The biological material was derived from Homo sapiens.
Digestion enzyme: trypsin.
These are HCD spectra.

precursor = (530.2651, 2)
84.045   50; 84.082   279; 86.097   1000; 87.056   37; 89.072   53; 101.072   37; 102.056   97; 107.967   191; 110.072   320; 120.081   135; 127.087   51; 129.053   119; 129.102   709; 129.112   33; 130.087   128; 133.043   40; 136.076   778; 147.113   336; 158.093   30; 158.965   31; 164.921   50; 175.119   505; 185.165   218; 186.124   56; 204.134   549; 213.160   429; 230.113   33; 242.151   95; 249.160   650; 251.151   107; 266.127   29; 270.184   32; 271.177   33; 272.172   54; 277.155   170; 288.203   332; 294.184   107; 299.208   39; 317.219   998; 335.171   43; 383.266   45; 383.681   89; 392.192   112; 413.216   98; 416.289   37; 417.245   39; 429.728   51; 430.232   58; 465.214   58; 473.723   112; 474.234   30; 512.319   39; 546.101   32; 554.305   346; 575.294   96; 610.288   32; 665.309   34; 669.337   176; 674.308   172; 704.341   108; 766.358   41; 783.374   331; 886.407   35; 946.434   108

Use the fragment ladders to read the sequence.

The uncharged mass of the precursor at m/z 530.2651 (2+) is 1058.516 Da.

Stepping through the y ions from the C-terminus, beginning from water plus a proton (19.018):
y1 175.119: +156.101 = R
y2 288.203: +113.084 = L/I
y3 417.245: +129.042 = E
y4 554.305: +137.060 = H
y5 669.337: +115.032 = tentatively D
y6 783.374: +114.037 = N
y7 946.434: +163.060 = Y
Last y -> MH+ (whole peptide): 113.09 = L/I

Putting the steps together: LYN[115.032 Da]HELR. This is not a full sequence. L is written for L/I.

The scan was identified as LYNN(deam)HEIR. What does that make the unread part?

N(deam) weighs 115.027, for the gap of 115.032.
Whole peptide: calculated 1058.515 Da, measured 1058.516.

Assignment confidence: 0.99
Fragment ions: 175.119 (y1), 288.203 (y2), 417.245 (y3), 554.305 (y4), 669.337 (y5), 335.171 (y5 2+), 783.374 (y6), 392.192 (y6 2+), 946.434 (y7), 473.723 (y7 2+), 277.155 (b2), 158.093 (y1-NH3), 271.177 (y2-NH3), 766.358 (y6-NH3), 383.681 (y6-NH3 2+), 465.214 (y7-NH3 2+), 249.160 (a2), 84.045 (imm. E-H2O), 86.097 (imm. L/I), 87.056 (imm. N), 102.056 (imm. E), 110.072 (imm. H), 136.076 (imm. Y)